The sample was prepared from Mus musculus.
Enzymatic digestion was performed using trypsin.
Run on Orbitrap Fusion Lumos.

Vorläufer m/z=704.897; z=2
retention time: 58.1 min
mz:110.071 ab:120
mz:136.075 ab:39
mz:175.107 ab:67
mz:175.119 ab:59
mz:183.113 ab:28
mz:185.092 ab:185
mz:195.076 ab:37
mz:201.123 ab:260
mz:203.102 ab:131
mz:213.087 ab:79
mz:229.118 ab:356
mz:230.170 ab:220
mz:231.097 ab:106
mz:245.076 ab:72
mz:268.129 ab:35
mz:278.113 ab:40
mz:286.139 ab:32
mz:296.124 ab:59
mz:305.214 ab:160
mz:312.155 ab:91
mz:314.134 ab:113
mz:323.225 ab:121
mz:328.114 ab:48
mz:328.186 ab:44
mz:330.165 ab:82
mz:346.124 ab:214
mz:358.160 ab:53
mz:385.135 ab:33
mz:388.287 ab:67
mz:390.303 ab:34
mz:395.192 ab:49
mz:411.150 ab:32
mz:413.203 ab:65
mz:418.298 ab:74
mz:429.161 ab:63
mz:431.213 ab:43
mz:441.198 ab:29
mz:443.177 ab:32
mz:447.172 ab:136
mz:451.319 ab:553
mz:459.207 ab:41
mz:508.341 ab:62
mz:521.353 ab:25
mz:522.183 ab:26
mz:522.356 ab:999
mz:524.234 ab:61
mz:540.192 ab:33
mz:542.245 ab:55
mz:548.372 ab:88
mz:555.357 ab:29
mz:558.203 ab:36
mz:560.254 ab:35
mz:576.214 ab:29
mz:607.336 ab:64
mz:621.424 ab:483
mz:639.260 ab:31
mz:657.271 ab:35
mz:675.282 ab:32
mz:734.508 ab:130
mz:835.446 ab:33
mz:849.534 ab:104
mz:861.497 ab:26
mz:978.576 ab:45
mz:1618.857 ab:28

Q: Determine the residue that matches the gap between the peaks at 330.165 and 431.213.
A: The difference is 101.048, which corresponds to threonine (T), residue mass 101.048.

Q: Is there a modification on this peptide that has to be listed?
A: Yes, a TMTpro tag on K10.

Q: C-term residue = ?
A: Lysine [K].

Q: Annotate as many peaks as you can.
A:
451.319,y1+ +K(tmtpro)
522.356,y2+ +A
621.424,y3+ +V
734.508,y4+ +L
849.534,y5+ +D
978.576,y6+ +E
229.118,b2+ +VE
330.165,b3+ +T
431.213,b4+ +T
560.254,b5+ +E
675.282,b6+ +D
312.155,b3-H2O+
413.203,b4-H2O+
542.245,b5-H2O+
657.271,b6-H2O+
201.123,a2+
175.107,internal TT-CO
185.092,internal TT-H2O
203.102,internal TT
213.087,internal ET-H2O
231.097,internal ET
245.076,internal ED
328.114,internal TED-H2O
328.186,internal DLV
346.124,internal TED
358.160,internal EDL
447.172,internal TTED
459.207,internal TEDL
305.214,intact tag

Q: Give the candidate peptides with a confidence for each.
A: VETTEDLVAK(tmtpro) - confident

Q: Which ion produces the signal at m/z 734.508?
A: The peak at m/z 734.508 belongs to y4+, i.e. the last 4 residues (LVAK), charge 1+.